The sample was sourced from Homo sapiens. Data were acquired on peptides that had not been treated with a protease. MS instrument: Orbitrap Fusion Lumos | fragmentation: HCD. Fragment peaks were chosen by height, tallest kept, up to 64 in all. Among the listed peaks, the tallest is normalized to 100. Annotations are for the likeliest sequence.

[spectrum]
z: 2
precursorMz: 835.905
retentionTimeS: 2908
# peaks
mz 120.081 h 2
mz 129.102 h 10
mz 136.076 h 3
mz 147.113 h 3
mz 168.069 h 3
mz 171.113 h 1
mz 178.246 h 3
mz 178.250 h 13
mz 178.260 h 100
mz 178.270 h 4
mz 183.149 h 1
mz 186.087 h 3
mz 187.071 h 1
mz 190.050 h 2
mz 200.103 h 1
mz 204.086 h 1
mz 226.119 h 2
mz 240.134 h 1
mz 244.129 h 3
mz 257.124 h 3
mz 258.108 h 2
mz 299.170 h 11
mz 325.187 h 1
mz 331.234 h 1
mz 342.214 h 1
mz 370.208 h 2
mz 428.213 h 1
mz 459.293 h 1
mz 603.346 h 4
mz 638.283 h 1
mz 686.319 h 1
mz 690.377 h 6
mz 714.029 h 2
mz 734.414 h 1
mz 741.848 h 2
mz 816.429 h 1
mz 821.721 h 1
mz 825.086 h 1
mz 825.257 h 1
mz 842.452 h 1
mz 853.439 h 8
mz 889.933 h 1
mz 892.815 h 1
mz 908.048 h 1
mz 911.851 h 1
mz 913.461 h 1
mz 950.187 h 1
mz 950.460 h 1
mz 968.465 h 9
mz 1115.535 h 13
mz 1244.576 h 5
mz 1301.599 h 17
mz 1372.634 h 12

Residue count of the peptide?
16 residues long.

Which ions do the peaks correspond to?
| m/z | ion |
|---|---|
| 1301.599 | y12 |
| 1115.535 | y10 |
| 1372.634 | y13 |
| 299.170 | b3 |
| 129.102 | y1-H2O |
| 968.465 | y9 |
| 853.439 | y8 |
| 690.377 | y7 |
| 1244.576 | y11 |
| 603.346 | y6 |
| 147.113 | y1 |
| 257.124 | GQA internal |
| 136.076 | imm Y |
| 741.848 | y14-H2O^2 |
| 370.208 | b4 |
| 258.108 | AGE internal |
| 120.081 | imm F |
| 171.113 | b2 |
| 331.234 | y3 |
| 950.460 | y9-H2O |
| 686.319 | b7-NH3 |
| 459.293 | y4 |
| 342.214 | a4 |

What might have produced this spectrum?
IGQAGEFDYSGSQAIK [secure]

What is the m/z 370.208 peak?
For m/z 370.208, the assignment is b4: the first 4 residues (IGQA), charge 1+.